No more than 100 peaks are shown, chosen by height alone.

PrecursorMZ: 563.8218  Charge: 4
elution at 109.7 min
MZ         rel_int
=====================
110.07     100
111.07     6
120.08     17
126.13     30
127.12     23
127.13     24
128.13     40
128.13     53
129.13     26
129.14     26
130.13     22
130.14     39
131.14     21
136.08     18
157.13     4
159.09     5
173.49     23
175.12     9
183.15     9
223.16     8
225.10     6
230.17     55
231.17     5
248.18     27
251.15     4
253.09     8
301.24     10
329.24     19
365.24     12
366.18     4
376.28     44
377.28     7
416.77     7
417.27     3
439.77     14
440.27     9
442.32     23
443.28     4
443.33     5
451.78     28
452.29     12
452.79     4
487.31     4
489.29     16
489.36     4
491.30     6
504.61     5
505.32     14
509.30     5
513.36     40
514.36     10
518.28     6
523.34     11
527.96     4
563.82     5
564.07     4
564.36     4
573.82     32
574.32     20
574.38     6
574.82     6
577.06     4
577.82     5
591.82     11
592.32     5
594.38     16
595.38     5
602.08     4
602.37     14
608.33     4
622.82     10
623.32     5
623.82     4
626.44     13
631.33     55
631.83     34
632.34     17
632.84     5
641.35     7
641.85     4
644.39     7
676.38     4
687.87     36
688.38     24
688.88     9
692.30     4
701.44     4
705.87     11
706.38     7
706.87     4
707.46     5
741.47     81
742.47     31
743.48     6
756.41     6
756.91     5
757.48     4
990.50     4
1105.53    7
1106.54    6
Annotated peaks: 110.07: immonium H; 111.07: immonium H iso1; 126.13: reporter; 127.12: reporter; 127.13: reporter; 128.13: reporter; 128.13: reporter; 129.13: reporter; 129.14: reporter; 130.13: reporter; 130.14: reporter; 131.14: reporter; 223.16: internal HL-CO; 225.10: internal DH-CO; 230.17: cleaved tag; 231.17: cleaved tag iso1; 251.15: internal HL; 253.09: internal DH; 301.24: a1+; 329.24: b1+; 366.18: internal IDH; 376.28: y1+; 377.28: y1+ iso1; 439.77: b6++; 440.27: b6++ iso1; 442.32: b2+; 443.33: b2+ iso1; 451.78: y5++; 452.29: y5++ iso1; 452.79: y5++ iso2; 487.31: y2-H2O+; 504.61: y10+++; 505.32: y2+; 509.30: y6++; 513.36: b3+; 514.36: b3+ iso1; 563.82: parent++++; 564.07: parent++++ iso1; 573.82: y7++; 574.32: y7++ iso1; 574.82: y7++ iso2; 622.82: y8-NH3++; 623.32: y8-NH3++ iso1; 623.82: y8-NH3++ iso2; 626.44: b4+; 631.33: y8++; 631.83: y8++ iso1; 632.34: y8++ iso2; 632.84: y8++ iso3; 644.39: y3-NH3+; 687.87: y9++; 688.38: y9++ iso1; 688.88: y9++ iso2; 741.47: b5+; 742.47: b5+ iso1; 743.48: b5+ iso2; 756.41: y10++; 756.91: y10++ iso1; 757.48: y4-NH3+
Leading candidate: [+229.1629]-VLAIDHLN[+0.9840]EDQLREK[+229.1629] - 0.99
Mods: a TMT 6/10/11-plex tag on the N-terminus, deamidation on N8 and a TMT 6/10/11-plex tag on K15
Formula: C93[13C]8H168N24[15N]2O31
Explained intensity: 78%
Bond coverage: 12 of 14
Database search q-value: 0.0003
Precursor neutral mass: 2251.258 Da
Order taken from the database: Q11-R13

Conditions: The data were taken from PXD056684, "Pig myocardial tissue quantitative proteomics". Material from Sus scrofa domesticus was analysed. Sample details: strain: Large White; material: myocardial tissue. Peptides were produced with trypsin as the protease. The spectra come from Orbitrap Fusion, and fragmentation was by HCD.